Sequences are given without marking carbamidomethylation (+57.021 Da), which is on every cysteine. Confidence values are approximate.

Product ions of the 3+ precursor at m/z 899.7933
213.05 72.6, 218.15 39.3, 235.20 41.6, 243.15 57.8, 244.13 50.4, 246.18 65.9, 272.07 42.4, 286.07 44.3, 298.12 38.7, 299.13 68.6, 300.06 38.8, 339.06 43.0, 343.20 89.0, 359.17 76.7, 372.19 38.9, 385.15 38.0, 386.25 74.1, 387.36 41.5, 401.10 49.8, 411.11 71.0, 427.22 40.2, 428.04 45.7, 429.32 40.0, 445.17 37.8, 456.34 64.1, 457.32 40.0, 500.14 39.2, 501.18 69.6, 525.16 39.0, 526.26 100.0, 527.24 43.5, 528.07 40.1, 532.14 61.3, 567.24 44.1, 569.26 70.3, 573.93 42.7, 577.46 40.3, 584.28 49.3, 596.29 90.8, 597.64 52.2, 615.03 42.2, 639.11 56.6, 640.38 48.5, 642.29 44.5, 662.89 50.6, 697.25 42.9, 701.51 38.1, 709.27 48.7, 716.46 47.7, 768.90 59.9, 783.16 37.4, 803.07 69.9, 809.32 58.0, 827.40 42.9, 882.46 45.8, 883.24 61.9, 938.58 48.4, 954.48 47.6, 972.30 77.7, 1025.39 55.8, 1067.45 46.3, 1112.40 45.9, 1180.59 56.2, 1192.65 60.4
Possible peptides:
#1 NR(cit)DGFVMGEGAGIIVLEELEHALAR - good
Mods: citrullination on R2; Calculated monoisotopic mass: 2696.3592 Da; Share of listed intensity explained: 13%; Bond coverage: 7 of 24; Source protein: 3-oxoacyl-[acyl-carrier-protein] synthase 2 (fabF, O34340); Residues the ladder does not order: N1-R2, D3-V15, L19-E20, H21-L23, A24-R25
Marked peaks: y(2) 246.18; b(2) 272.07; y(3) or a(3) 359.17; y(5) 567.24; y(7) 809.32; y(8) 938.58; y(9) 1067.45; y(10) 1180.59

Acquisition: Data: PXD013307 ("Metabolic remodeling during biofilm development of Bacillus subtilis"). The sample originates from Bacillus subtilis subsp. subtilis NCIB 3610 = ATCC 6051 = DSM 10. Conditions of this sample: strain: NCIB 3610; material: pellicle biofilm cells; time: 28 h. Digestion was done with trypsin. Fragmentation type: HCD. Expect fragment mass errors of up to 0.5 m/z.